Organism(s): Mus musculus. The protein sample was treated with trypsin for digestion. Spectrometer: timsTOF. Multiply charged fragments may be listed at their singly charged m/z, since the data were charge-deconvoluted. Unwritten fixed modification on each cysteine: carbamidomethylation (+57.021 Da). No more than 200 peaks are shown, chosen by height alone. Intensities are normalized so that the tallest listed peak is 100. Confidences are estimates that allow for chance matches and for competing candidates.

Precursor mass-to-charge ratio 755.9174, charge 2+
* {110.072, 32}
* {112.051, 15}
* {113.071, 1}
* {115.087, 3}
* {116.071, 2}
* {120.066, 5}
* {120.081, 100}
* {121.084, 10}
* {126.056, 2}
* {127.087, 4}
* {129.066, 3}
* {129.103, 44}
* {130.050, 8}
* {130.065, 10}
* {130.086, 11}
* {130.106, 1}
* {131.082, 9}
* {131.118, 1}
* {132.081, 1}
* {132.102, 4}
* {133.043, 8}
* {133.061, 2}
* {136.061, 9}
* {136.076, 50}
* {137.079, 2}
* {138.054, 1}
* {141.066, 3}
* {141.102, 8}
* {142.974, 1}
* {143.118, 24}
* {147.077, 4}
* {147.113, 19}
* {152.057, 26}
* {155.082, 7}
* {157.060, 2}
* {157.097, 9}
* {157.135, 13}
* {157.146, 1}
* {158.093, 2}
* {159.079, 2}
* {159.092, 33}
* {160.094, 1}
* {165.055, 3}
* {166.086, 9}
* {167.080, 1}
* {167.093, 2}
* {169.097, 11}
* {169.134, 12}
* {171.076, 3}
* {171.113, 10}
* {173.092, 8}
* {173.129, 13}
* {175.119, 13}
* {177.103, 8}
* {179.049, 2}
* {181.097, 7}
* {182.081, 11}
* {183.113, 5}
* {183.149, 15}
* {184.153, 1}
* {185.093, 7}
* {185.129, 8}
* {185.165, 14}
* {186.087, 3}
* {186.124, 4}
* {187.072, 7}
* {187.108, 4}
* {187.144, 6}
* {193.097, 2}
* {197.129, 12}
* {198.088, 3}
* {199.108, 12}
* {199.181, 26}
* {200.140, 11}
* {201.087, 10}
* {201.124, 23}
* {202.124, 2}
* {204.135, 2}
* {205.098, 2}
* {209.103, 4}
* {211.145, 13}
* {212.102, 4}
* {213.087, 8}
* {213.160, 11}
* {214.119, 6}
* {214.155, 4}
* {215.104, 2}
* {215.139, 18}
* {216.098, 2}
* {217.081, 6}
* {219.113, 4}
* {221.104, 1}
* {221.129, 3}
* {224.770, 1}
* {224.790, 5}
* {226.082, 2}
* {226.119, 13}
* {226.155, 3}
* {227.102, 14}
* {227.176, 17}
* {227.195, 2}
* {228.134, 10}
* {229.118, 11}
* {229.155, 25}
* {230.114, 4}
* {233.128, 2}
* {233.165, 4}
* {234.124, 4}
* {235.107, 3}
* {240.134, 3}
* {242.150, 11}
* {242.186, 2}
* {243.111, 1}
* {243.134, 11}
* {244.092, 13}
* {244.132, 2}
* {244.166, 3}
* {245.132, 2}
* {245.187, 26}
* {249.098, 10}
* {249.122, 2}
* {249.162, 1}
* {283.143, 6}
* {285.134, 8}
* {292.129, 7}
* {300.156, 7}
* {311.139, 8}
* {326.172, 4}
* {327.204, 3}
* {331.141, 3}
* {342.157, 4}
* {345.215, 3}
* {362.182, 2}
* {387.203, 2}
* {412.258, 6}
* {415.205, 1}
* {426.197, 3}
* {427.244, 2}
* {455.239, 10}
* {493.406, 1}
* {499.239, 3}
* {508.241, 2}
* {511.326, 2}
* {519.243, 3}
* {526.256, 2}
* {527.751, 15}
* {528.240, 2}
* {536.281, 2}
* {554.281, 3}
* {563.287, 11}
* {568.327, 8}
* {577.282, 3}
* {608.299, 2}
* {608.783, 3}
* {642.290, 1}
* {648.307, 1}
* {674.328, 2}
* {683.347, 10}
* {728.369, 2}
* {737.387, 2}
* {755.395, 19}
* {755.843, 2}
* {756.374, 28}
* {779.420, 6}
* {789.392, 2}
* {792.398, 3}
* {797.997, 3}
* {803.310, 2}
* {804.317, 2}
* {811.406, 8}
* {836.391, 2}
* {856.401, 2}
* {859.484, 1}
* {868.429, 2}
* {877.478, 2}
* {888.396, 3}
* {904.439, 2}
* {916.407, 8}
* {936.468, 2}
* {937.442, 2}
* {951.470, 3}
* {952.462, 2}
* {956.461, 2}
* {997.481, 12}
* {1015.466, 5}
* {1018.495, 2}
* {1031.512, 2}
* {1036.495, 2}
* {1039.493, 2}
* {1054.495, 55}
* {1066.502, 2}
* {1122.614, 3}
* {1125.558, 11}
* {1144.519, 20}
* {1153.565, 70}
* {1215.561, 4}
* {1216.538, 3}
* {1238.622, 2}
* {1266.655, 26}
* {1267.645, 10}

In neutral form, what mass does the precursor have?
From (m/z − 1.00728) × 2 we get 1509.820 Da.

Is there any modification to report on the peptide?
No.

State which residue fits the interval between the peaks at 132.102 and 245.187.
Here the gap is 113.085, a match for leucine or isoleucine (L/I) with its residue mass of 113.084.

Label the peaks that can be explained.
132.102 (y1), 245.187 (y2), 285.134 (b2), 342.157 (b3), 455.239 (b4), 568.327 (b5), 683.347 (b6), 811.406 (b7), 868.429 (b8), 997.481 (b9), 499.239 (b9²⁺), 1054.495 (b10), 527.751 (b10²⁺), 1153.565 (b11), 577.282 (b11²⁺), 1266.655 (b12), 227.176 (y2-H2O), 1036.495 (b10-H2O), 519.243 (b10-NH3²⁺), 427.244 (a4), 226.082 (internal-GEG-H2O), 244.092 (internal-GEG), 110.072 (imm(H)), 120.081 (imm(F)), 121.084 (imm(F) M+1)

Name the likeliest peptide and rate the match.
#1 FHGILDQGEGVLII | near certain